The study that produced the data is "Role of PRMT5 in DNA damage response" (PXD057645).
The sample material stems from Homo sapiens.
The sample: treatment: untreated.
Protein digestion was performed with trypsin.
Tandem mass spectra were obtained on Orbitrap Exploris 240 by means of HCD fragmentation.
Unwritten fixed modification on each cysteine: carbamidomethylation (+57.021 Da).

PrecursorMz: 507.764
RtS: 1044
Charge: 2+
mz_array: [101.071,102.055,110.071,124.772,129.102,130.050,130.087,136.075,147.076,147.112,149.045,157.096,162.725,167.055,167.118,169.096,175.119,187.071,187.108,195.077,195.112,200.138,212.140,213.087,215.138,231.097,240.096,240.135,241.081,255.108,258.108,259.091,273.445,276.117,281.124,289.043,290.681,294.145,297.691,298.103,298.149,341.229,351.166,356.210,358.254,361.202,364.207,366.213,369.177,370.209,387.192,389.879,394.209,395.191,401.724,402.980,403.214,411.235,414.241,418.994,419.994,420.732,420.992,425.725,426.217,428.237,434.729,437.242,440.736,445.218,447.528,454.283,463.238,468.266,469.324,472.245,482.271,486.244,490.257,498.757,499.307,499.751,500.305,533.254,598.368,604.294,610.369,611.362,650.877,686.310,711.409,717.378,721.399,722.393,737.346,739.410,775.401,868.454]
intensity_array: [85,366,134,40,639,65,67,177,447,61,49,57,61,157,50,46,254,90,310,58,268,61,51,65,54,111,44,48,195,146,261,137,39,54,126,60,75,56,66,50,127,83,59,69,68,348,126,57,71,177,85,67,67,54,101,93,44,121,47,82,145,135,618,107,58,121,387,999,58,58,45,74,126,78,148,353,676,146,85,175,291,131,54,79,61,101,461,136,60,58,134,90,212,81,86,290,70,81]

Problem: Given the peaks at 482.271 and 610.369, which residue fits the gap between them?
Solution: Here the gap is 128.098, a match for lysine (K) with its residue mass of 128.095.

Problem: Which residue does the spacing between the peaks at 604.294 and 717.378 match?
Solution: Taking the difference yields 113.084, in agreement with leucine or isoleucine (L/I), residue mass 113.084.

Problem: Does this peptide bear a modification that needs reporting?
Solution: Yes. Present: an acetaldehyde adduct on the N-terminus.

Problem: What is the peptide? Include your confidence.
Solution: [Delta:H(2)C(2)]-DRIAKEEGA (0.90)

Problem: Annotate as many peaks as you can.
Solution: Imm-E = 102.055; y2 = 147.076; EG internal = 187.071; AK internal = 200.138; EE-CO internal = 231.097; EE-H2O internal = 241.081; y3-H2O = 258.108; EE internal = 259.091; y3 = 276.117; b2-NH3 = 281.124; b2 = 298.149; RIA internal = 341.229; b6-H2O++ = 361.202; b6++ = 370.209; b3-NH3 = 394.209; b3 = 411.235; b7-H2O++ = 425.725; b7-NH3++ = 426.217; y8-H2O++ = 428.237; b7++ = 434.729; y8++ = 437.242; b8++ = 463.238; RIAK internal = 469.324; b4 = 482.271; parent-H2O++ = 498.757; y5 = 533.254; y6 = 604.294; b5 = 610.369; a6 = 711.409; y7 = 717.378; b6-H2O = 721.399; b6-NH3 = 722.393; b6 = 739.410; b7 = 868.454

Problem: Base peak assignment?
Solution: Peak m/z 437.242 -> y8++: the last 8 residues (RIAKEEGA), charge 2+.

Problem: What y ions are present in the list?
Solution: y2, y3, y5, y6, y7 and y8.

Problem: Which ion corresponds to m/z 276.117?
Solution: The peak at m/z 276.117 is the ion y3, which here means the last 3 residues (EGA), charge 1+.